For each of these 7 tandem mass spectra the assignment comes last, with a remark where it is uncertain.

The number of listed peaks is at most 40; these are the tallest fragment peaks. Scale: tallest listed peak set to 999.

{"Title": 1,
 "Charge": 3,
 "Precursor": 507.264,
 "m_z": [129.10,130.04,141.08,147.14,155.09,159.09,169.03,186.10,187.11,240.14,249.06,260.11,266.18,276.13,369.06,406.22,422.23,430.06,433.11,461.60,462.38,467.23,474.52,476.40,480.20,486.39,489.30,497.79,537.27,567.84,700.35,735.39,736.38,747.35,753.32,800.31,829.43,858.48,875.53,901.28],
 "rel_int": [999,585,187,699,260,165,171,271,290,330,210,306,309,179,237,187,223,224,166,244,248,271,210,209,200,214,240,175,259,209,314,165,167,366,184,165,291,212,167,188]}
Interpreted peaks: none
Matches: no confident match

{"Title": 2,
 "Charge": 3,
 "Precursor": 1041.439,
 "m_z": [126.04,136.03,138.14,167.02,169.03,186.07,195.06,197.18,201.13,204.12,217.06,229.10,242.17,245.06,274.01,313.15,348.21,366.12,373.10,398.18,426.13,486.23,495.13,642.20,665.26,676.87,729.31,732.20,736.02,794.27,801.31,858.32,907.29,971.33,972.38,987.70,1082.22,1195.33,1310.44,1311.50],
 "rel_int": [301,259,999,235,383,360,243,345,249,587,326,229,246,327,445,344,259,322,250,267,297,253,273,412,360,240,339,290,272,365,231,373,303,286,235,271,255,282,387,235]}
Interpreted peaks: none
Matches: unknown

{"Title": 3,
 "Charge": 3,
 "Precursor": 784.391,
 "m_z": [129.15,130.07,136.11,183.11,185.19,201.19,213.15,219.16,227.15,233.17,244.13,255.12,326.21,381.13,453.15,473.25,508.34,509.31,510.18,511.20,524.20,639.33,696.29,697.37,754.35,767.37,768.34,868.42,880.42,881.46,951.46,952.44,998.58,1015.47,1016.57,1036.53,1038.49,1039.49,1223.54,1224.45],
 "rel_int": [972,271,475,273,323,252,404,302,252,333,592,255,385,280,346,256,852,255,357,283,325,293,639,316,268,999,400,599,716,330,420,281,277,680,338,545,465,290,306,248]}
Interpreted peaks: y_1-H2O 129.15, a_2 183.11, y_2-NH3 227.15, y_2 244.13, b_3 326.21, y_3 381.13, b_9++ or b_5-H2O 508.34, y_4 510.18, y_5 or b_6 639.33, y_6 696.29, y_6 iso1 697.37, b_7 754.35, y_7 767.37, y_7 iso1 768.34, b_8 868.42, y_8 880.42, y_8 iso1 881.46, y_9 951.46, y_9 iso1 952.44, b_9 1015.47, b_9 iso1 1016.57, y_10 1038.49, y_10 iso1 1039.49, y_12 1223.54, y_12 iso1 1224.45
Matches:
* LPDLSLDNM(+15.99)IGQSAIAGEEHPK: 0.99
Chemical formula: C100H163N27O36S
Explained intensity: 70%

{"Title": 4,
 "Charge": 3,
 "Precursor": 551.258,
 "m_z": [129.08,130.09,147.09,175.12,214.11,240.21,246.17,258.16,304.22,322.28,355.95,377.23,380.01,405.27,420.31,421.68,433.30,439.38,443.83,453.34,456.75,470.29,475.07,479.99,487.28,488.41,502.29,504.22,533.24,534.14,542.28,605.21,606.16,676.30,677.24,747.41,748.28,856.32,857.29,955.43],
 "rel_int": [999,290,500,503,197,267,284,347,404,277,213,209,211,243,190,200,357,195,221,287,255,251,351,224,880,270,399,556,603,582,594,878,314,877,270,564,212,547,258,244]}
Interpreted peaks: b_2++ 129.08, y_1 175.12, b_2-NH3 240.21, y_2 304.22, y_3 433.30, b_7++ 453.34, y_4 504.22, y_5 605.21, y_5 iso1 606.16, y_6 676.30, y_6 iso1 677.24, y_7 747.41, y_7 iso1 748.28
Matches:
* KQKEM(+15.99)DEAATAEER: 0.99
Chemical formula: C65H110N20O28S
Explained intensity: 42%

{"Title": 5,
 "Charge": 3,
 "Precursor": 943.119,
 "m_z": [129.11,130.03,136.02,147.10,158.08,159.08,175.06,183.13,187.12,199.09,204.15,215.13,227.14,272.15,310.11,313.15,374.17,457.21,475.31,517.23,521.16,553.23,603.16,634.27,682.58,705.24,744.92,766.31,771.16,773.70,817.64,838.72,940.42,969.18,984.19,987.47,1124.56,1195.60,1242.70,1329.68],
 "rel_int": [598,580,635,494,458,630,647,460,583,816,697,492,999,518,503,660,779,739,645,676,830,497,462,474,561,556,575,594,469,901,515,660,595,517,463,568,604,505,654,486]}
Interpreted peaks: none
Matches: not identified

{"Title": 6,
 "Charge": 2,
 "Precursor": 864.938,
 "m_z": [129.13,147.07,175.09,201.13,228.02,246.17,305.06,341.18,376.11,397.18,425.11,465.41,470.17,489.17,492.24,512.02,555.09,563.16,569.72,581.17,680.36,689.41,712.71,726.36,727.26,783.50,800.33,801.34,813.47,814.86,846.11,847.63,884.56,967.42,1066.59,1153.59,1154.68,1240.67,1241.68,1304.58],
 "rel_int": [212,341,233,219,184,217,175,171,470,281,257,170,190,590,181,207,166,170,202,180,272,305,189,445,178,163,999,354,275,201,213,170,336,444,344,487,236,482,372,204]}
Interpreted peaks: none
Matches: no peptide assigned

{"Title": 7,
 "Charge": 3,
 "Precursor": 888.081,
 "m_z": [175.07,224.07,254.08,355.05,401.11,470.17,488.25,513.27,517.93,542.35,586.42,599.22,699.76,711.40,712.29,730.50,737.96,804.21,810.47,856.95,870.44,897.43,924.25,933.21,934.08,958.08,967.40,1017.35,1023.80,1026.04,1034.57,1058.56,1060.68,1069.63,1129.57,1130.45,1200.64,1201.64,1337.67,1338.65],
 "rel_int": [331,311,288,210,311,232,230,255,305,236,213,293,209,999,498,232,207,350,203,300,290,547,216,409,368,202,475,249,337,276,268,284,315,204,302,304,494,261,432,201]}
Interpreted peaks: y_1 175.07, b_4 401.11, b_5-H2O 470.17, b_5 or b_13+++ 488.25, y_6 542.35, b_6-H2O 599.22, y_16++ 737.96, y_10 870.44, y_20-H2O++ 958.08, y_20++ 967.40, b_20++ 1017.35, y_21++ 1023.80, y_12 1058.56, y_13 1129.57, y_14 1200.64, y_14 iso1 1201.64, y_15 1337.67, y_15 iso1 1338.65
Matches:
* (-17.03)-QSSDSELMAQQHHAASTGLASAAGPAR: 0.99
Chemical formula: C108H172N36O41S
Explained intensity: 42%

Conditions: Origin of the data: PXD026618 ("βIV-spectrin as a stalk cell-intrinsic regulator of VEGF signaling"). Species sampled: Mus musculus. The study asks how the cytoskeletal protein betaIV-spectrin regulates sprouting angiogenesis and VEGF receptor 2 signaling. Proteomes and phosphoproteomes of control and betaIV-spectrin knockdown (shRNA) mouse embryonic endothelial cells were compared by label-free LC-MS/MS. Cell lysates in-gel digested with trypsin or in-solution digested with sequential TiO2/Fe-NTA phosphopeptide enrichment (n=3 per group); nanoLC-ESI-MS/MS positive mode on Orbitrap Fusion Lumos; Mascot/Scaffold search, Progenesis label-free quantification. Instrument | Orbitrap Fusion Lumos. Fragments were measured at unit resolution, so match them within 0.5 m/z.